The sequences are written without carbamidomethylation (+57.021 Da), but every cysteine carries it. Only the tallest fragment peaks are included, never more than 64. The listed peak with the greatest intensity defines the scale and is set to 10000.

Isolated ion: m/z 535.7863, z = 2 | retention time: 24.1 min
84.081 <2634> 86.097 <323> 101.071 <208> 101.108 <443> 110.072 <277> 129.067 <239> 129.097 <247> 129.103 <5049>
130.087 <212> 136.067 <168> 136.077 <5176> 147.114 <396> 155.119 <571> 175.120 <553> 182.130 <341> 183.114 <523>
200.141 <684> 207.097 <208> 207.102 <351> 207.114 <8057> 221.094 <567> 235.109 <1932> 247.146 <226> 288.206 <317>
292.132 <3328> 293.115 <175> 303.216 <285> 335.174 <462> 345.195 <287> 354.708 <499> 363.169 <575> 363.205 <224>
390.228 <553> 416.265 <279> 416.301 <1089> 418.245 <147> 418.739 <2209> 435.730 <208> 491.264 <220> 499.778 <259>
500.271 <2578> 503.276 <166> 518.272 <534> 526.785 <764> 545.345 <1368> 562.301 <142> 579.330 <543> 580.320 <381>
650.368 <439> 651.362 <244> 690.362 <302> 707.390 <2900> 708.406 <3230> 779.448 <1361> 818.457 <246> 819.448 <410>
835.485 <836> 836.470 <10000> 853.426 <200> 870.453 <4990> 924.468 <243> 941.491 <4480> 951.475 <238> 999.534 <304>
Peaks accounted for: {"147.114": "y1", "303.216": "y2", "416.301": "y3", "545.345": "y4", "708.406": "y5", "354.708": "y5²⁺", "779.448": "y6", "390.228": "y6²⁺", "836.470": "y7", "418.739": "y7²⁺", "999.534": "y8", "500.271": "y8²⁺", "235.109": "b2", "292.132": "b3", "363.169": "b4", "924.468": "b8", "129.103": "y1-H2O", "130.087": "y1-NH3", "819.448": "y7-NH3", "207.114": "a2", "335.174": "a4", "526.785": "precursor-H2O²⁺", "101.071": "int(GA-CO)", "129.067": "int(GA)", "221.094": "int(YG)", "293.115": "int(YQ[+0.9840])", "562.301": "int(YQ[+0.9840]LR)", "84.081": "K-NH3 immonium", "86.097": "L/I immonium", "101.108": "K immonium", "136.077": "Y immonium"}
Match: AYGAYQ[+0.9840]LRK
Confidence: 99%
Calculated mass: 1069.5556 Da
Cleavages seen: 8 of 8
Order not shown by the fragments: none

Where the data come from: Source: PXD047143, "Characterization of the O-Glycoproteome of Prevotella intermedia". Sample organism: Prevotella intermedia ATCC 25611 = DSM 20706. The sample: strain: ATCC 25611. Proteins were subjected to digestion with trypsin. Instrument for these spectra: Orbitrap Fusion Lumos.